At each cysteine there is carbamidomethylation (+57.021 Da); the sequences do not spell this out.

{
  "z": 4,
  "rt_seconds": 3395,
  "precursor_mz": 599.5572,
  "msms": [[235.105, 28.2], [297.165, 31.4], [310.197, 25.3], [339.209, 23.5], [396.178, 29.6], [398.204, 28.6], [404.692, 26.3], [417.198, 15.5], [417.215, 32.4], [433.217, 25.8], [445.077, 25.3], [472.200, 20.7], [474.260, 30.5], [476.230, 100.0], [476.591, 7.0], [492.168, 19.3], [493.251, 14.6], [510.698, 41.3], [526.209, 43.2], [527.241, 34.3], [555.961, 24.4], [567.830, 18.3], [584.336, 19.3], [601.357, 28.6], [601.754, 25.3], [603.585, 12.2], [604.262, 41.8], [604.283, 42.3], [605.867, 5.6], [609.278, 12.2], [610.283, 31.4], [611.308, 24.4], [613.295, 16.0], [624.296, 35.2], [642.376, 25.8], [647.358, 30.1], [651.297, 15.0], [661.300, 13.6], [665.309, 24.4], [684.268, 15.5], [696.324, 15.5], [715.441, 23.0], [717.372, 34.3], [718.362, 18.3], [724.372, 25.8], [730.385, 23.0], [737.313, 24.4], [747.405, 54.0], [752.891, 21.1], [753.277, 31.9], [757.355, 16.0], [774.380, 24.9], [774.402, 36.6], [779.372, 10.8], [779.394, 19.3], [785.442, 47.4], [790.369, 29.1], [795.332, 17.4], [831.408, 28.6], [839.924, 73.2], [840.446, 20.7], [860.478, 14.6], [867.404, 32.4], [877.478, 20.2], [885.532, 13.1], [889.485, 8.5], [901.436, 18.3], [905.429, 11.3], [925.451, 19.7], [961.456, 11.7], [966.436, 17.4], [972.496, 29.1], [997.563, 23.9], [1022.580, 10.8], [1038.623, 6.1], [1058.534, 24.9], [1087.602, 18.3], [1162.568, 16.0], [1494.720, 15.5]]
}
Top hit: GRFDQIGENEDLHVAPSAALAGK [fairly high]
PTMs: none
Precursor mass error: +2.9 ppm
Bonds covered: 6 of 22
Protein: Type VI secretion system contractile sheath protein TssC (SAMN05444388_104317, A0A1M6UNL6)
Position in protein: 258-280
Species: Flavobacterium johnsoniae
Residues the ladder does not order: G1-D4, E8-D11, L12-V14, A15-K23
Annotation:
- y9, 785.442
- y12(2+), 567.830
- y17(2+), 839.924
- b4, 476.230
- b5, 604.283
- b6, 717.372
- b7, 774.380
- y17-NH3(2+), 831.408
- b7-NH3, 757.355

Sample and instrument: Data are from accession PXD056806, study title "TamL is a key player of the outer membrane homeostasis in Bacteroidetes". This sample is of Flavobacterium johnsoniae origin. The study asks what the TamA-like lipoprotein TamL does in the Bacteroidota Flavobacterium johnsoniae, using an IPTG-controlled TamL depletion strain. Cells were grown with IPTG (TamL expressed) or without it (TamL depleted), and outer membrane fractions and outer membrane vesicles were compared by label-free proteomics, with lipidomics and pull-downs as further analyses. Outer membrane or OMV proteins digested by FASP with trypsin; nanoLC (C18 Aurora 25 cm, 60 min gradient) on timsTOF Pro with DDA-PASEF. Experimental condition: medium: CYE medium. Proteins were proteolysed with trypsin. Source instrument: timsTOF Pro.